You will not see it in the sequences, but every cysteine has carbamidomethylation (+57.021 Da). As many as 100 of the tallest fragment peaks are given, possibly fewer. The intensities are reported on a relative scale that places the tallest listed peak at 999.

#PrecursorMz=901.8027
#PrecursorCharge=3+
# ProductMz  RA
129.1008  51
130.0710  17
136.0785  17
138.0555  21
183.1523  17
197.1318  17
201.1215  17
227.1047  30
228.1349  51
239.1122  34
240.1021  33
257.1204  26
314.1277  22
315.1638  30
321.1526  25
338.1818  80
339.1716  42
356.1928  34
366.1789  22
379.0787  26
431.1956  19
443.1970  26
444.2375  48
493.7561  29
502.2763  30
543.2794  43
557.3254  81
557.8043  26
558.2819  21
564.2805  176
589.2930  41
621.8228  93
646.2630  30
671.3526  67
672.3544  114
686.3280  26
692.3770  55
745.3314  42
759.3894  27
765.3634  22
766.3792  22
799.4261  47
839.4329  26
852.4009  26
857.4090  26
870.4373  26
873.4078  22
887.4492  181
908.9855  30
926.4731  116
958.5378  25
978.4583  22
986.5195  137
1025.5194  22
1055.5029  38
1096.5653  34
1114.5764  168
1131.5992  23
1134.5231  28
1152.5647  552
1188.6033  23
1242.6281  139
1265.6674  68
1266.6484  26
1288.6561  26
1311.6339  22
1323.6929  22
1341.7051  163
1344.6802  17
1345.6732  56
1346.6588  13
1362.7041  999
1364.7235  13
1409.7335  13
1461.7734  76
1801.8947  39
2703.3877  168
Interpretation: KISDIDSQVQQVPLPESFKPEYR - 0.99
Mods: none; Molecular formula: C121H191N31O39; Error: -1.9 ppm; Cleavages seen: 17 of 22; Residues the ladder does not order: K1-D4, P20-E21, Y22-R23
Peaks accounted for: y2 = 338.18, y4 = 564.28, y5 = 692.38, y6 = 839.43, y7 = 926.47, y8 = 1055.50, y9 = 1152.56, y10 = 1265.67, y11 = 1362.70, y12 = 1461.77, y15++ = 908.99, b4 = 444.24, b5 = 557.33, b6 = 672.35, b7 = 759.39, b8 = 887.45, b9 = 986.52, b9++ = 493.76, b10 = 1114.58, b11 = 1242.63, b11++ = 621.82, b12 = 1341.71, b12++ = 671.35, y2-NH3 = 321.15, y11-H2O = 1344.68, y11-NH3 = 1345.67, b8-NH3 = 870.44, b10-H2O = 1096.57, b12-H2O = 1323.69, p = 2703.39, IS internal = 201.12, PE internal = 227.10, QV internal = 228.13, SQV internal = 315.16, QVQ internal = 356.19, imm Y = 136.08

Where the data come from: Organism of origin: Sus scrofa domesticus. Protein digestion was performed with trypsin. Acquisition instrument: TripleTOF 5600.